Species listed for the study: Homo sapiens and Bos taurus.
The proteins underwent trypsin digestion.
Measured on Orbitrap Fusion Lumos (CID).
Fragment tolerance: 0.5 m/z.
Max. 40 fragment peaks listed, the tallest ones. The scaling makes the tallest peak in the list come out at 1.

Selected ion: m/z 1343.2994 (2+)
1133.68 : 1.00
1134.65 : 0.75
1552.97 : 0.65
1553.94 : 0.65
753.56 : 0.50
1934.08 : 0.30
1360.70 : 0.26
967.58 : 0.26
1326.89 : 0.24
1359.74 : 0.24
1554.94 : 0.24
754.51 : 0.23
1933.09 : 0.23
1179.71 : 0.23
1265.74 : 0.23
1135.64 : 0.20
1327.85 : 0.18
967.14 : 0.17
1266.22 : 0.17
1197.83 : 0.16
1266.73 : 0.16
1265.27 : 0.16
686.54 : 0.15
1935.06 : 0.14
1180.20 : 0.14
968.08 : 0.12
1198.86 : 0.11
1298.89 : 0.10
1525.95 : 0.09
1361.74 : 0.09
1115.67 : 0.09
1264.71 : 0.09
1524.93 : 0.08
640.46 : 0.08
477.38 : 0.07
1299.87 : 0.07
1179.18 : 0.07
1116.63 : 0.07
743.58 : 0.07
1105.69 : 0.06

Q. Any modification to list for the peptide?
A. Yes, it bears a TMT 6/10/11-plex tag on the N-terminus, a TMT 6/10/11-plex tag on K2, a TMT 6/10/11-plex tag on K5 and a TMT 6/10/11-plex tag on K16.

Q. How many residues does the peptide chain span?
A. Number of residues: 16.

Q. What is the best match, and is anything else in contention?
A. [TMT6plex]-VK[TMT6plex]GPK[TMT6plex]EPEPPADLYTK[TMT6plex]
Match probability: 0.99
Alternatives: nothing close

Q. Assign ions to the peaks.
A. 477.38 (y2); 640.46 (y3); 686.54 (b2); 743.58 (b3); 753.56 (y4); 754.51 (y4 iso1); 967.14 (b12²⁺); 1115.67 (y8-H2O); 1133.68 (y8); 1134.65 (y8 iso1); 1179.18 (y15²⁺); 1197.83 (b5); 1198.86 (b5 iso1); 1298.89 (a6); 1326.89 (b6); 1327.85 (b6 iso1); 1359.74 (y10); 1552.97 (b8); 1553.94 (b8 iso1); 1933.09 (b12); 1934.08 (b12 iso1)

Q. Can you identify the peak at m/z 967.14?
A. The ion at m/z 967.14 is b12²⁺, corresponding to the first 12 residues (VKGPKEPEPPAD), charge 2+.